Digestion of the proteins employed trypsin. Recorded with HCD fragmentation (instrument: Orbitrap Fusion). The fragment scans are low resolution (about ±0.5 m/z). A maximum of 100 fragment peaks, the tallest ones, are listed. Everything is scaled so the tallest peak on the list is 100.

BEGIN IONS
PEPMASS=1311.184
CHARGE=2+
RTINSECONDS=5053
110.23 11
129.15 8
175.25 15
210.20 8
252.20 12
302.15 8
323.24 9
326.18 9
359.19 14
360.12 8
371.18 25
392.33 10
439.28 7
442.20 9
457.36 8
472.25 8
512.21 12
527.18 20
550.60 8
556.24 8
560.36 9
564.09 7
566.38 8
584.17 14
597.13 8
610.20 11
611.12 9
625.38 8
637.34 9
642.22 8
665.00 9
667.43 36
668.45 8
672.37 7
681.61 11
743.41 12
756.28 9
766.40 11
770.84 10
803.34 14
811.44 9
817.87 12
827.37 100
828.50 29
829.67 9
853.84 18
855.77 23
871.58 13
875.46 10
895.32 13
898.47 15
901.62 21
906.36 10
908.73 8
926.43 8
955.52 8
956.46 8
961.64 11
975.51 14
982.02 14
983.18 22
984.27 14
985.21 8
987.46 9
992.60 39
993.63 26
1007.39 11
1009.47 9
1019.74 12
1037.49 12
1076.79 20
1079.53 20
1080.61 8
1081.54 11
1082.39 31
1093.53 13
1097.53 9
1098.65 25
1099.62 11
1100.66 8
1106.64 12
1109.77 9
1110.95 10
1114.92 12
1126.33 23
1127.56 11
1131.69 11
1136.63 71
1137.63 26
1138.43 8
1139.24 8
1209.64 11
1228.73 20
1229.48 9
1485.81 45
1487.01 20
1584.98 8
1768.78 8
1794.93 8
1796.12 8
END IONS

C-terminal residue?
It is arginine (R).

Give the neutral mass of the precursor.
The calculation (m/z − 1.00728) × 2 returns 2620.353 Da.

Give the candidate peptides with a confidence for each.
[Gln->pyro-Glu]-QMQVGGKDPLVPEENDKTTVIALR, very strong

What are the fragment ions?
{"175.25": "y1", "359.19": "y3", "371.18": "b3", "442.20": "a4", "472.25": "y4", "527.18": "b5", "556.24": "a6", "566.38": "b6-H2O", "584.17": "b6", "672.37": "y6", "743.41": "y13 2+", "827.37": "b8", "828.50": "b8 isotope", "901.62": "y8", "906.36": "b9-H2O", "955.52": "y17 2+", "975.51": "b18 2+", "1009.47": "a10", "1019.74": "y18 2+", "1037.49": "b10", "1076.79": "y20 2+", "1126.33": "y21 2+", "1136.63": "b11", "1137.63": "b11 isotope", "1485.81": "y13", "1487.01": "y13 isotope", "1584.98": "y14", "1794.93": "y16", "1796.12": "y16 isotope"}

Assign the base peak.
The ion b8 gives the peak at m/z 827.37; it corresponds to the first 8 residues (QMQVGGKD), charge 1+.

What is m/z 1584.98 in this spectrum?
The annotation at m/z 1584.98 is y14, which stands for the last 14 residues (VPEENDKTTVIALR), charge 1+.